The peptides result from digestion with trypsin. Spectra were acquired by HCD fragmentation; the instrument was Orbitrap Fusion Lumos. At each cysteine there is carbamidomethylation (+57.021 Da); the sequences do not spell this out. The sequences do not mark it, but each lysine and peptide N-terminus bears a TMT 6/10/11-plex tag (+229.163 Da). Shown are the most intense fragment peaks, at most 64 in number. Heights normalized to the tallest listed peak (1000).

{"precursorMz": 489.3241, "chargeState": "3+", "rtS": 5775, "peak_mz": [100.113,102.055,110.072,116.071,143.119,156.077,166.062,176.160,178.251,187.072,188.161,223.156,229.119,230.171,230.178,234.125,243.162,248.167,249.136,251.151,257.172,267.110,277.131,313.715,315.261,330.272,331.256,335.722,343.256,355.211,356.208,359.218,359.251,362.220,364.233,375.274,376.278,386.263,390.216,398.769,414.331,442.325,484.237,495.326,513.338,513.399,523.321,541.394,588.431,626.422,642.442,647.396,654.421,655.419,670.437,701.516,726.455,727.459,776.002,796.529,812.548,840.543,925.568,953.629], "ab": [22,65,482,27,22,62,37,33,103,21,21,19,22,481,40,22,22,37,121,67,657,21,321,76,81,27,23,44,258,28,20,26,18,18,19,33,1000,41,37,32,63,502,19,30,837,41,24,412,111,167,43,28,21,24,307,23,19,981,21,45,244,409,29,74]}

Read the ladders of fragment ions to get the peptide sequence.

The precursor appears at m/z 489.3241 with charge 3+; its neutral mass is 1464.950 Da.

y ladder from the C-terminus, baseline water + proton = 19.018:
y1 376.278: +357.260 = K(+229.16)
y2 513.338: +137.060 = H
y3 626.422: +113.084 = L/I
y5 796.529: +170.107 = possibly A + V, or G + L/I
y6 925.568: +129.039 = E
Step from the final y ion to the whole peptide (MH+): 540.39 = a gap that this step does not resolve

b ions read from the N-terminal end; the starting point is a proton (1.007):
b1 343.256: +342.249 = L/I with the terminal +229.16
b2 442.325: +99.069 = V
b3 541.394: +99.069 = V
b4 670.437: +129.043 = E
b5 727.459: +57.022 = G
b6 840.543: +113.084 = L/I
b7 953.629: +113.086 = L/I
What remains between the final b ion and the whole peptide (MH+, less water)? 494.32 = possibly H + K(+229.16)

Result: LVVEGLLHK, 1464.943 Da (calculated). The masses do not tell L from I, so that choice is not read from the ladders.

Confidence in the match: 0.99
Labelled peaks:
| m/z | ion |
|---|---|
| 102.055 | Imm-E |
| 110.072 | Imm-H |
| 187.072 | int(EG) |
| 223.156 | int(LH-CO) |
| 229.119 | int(VE) |
| 230.171 | intact tag |
| 251.151 | int(LH) |
| 257.172 | y2^2 |
| 313.715 | y3^2 |
| 315.261 | a1 |
| 343.256 | b1 |
| 359.251 | y1-NH3 |
| 364.233 | int(LLH) |
| 376.278 | y1 |
| 398.769 | y5^2 |
| 414.331 | a2 |
| 442.325 | b2 |
| 495.326 | y2-H2O |
| 513.338 | y2 |
| 513.399 | a3 |
| 541.394 | b3 |
| 626.422 | y3 |
| 642.442 | a4 |
| 670.437 | b4 |
| 727.459 | b5 |
| 796.529 | y5 |
| 812.548 | a6 |
| 840.543 | b6 |
| 925.568 | y6 |
| 953.629 | b7 |